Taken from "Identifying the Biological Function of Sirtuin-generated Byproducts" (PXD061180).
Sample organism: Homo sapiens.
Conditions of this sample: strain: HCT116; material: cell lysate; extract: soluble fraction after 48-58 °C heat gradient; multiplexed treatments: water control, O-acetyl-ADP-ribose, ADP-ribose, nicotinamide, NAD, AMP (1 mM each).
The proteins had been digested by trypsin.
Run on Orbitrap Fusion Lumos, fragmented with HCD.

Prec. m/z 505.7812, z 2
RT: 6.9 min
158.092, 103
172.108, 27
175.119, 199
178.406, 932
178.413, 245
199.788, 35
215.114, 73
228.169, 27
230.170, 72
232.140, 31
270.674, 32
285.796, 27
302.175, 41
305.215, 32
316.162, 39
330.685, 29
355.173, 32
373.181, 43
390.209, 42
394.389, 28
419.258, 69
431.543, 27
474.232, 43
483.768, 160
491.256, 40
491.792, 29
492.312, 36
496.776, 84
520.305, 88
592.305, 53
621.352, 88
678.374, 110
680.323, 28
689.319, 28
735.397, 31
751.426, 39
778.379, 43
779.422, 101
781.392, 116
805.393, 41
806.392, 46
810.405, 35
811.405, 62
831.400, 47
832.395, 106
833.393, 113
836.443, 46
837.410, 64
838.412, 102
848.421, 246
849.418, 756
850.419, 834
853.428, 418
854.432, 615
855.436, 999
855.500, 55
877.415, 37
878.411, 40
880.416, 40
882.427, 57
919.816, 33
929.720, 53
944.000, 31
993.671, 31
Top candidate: (+304.21)-NTTGTGR
ID confidence: 99%
Mods: a TMTpro tag on the N-terminus | Precursor mass error: +0.1 ppm | Explained intensity: 17% | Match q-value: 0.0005 | From protein: Large ribosomal subunit protein eL37 (RPL37, P61927) | Protein positions: 57-63 | Taxon: Homo sapiens
Peak annotations:
175.119 → y1 +R
232.140 → y2 +G
390.209 → y4 +GT
491.256 → y5 +T
592.305 → y6 +T
419.258 → b1 +(+304.21)-N
520.305 → b2 +T
621.352 → b3 +T
678.374 → b4 +G
779.422 → b5 +T
836.443 → b6 +G
158.092 → y1-NH3
215.114 → y2-NH3
316.162 → y3-NH3
373.181 → y4-NH3
474.232 → y5-NH3
492.312 → a2
751.426 → a5
496.776 → prec-H2O²⁺
305.215 → cleaved tag